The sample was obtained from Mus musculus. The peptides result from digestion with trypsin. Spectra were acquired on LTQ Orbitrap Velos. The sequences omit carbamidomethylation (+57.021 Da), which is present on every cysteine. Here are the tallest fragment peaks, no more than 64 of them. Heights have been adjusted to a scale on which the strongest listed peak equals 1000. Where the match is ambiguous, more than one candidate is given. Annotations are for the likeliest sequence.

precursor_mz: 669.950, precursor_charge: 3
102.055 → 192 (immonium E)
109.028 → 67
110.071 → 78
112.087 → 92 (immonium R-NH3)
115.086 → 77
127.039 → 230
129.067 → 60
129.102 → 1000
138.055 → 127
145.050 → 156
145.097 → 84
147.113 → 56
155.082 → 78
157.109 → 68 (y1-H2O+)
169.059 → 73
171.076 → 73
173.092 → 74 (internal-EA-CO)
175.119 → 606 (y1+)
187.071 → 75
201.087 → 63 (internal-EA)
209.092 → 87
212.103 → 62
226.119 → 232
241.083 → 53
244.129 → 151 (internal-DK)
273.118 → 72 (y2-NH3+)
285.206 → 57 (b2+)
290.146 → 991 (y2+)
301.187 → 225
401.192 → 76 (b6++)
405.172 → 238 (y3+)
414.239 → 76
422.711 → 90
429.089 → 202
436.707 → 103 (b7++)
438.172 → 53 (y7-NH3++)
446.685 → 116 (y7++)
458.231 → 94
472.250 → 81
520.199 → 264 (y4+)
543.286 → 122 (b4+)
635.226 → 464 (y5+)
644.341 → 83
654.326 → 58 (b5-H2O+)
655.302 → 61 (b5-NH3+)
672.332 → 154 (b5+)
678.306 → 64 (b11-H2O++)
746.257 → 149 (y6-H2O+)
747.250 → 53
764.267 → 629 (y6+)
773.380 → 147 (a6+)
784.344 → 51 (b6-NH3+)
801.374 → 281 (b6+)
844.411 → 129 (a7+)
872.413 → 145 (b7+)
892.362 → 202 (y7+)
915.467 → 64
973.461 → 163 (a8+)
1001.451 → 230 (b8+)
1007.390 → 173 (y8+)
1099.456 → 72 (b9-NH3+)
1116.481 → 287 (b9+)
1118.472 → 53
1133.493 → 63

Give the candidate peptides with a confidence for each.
{"RKEEEEAEDKEDDDDR": "firm"}